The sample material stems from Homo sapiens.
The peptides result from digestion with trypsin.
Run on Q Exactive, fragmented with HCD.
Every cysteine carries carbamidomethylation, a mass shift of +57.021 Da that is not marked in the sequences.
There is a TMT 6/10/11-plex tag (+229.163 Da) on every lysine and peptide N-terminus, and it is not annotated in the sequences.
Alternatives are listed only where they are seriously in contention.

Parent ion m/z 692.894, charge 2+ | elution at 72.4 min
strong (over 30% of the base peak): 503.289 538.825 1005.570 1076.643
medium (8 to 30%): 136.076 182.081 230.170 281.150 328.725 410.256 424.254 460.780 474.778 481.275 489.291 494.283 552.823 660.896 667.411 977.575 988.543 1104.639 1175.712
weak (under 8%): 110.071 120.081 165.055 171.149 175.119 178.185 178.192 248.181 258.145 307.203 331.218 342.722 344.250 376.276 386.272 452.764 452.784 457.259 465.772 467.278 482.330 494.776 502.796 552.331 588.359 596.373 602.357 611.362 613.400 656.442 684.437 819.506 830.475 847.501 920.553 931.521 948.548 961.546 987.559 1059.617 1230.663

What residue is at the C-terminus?
Tyrosine, Y.

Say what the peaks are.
{"b7++": 503.289, "a8+": 1076.643, "b7+": 1005.570, "b8++": 552.823, "b6++": 474.778, "immonium Y": 136.076, "b8+": 1104.639, "whole tag": 230.170, "y1+": 182.081, "b7-H2O++": 494.283, "a7+": 977.575, "b4-NH3+": 667.411, "y2+": 281.150, "b5++": 424.254, "b7-NH3+": 988.543, "b3-NH3+": 596.373, "a5+": 819.506, "b5-NH3+": 830.475, "b5+": 847.501, "a6+": 920.553, "b6-H2O++": 465.772, "b4+": 684.437, "b9++": 602.357, "b1+": 386.272, "a4+": 656.442, "b6-NH3+": 931.521, "b6+": 948.548, "internal TGV": 258.145, "b2-NH3+": 482.330, "b7-NH3++": 494.776, "b7-H2O+": 987.559, "b3+": 613.400}

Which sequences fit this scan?
RLNAYTGVVY
Conf.: 99%